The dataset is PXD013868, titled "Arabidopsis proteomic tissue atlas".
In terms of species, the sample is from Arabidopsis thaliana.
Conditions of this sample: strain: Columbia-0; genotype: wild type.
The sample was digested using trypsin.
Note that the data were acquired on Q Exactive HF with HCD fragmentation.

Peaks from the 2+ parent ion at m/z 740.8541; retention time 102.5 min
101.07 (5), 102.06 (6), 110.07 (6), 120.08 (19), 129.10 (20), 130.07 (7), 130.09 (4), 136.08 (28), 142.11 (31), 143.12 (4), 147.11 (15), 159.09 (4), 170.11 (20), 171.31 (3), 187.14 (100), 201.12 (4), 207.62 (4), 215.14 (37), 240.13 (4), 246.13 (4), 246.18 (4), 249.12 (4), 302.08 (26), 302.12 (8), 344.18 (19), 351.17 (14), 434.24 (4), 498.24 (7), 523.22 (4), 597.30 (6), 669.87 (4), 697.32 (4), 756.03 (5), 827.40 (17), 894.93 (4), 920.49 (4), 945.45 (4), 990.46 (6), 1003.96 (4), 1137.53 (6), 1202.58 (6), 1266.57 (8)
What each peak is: 147.11 = y1 +K, 351.17 = y3 +GM[+15.9949], 498.24 = y4 +F, 597.30 = y5 +V, 827.40 = y7 +TE, 990.46 = y8 +Y, 1137.53 = y9 +F, 1266.57 = y10 +E, 215.14 = b2 +TI, 344.18 = b3 +E, 129.10 = y1-18, 130.09 = y1-17, 434.24 = y4-64, 187.14 = a2, 102.06 = E immonium, 120.08 = F immonium, 136.08 = Y immonium
First choice: TIEFYTEVFGM[+15.9949]K, probability 99%
Mass error: -1.3 ppm | Bonds covered: 8 of 11 | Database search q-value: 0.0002